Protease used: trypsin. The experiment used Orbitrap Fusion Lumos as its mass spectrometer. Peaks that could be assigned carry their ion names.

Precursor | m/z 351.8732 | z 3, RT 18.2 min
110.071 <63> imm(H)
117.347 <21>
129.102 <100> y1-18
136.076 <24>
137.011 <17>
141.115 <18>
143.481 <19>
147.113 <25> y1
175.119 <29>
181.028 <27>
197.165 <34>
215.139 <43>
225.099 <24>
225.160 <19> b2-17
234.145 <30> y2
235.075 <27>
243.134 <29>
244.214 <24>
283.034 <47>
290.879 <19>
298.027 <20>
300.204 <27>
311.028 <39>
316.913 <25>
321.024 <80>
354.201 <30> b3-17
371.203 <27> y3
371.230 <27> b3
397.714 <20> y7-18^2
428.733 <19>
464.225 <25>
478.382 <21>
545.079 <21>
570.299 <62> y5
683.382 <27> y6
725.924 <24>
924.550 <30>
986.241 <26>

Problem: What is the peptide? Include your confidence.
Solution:
* KIEIAQHSK (confidence 0.99)

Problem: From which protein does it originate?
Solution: 60S ribosomal protein L37a, putative (EHI_008650, A0A175JXH6), residues 28 to 36 (shared; other genes: 1).

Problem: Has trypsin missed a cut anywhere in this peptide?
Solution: Missed sites: 1, after K1.

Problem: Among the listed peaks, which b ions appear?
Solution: b3.

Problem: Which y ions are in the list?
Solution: y1, y2, y3, y5 and y6.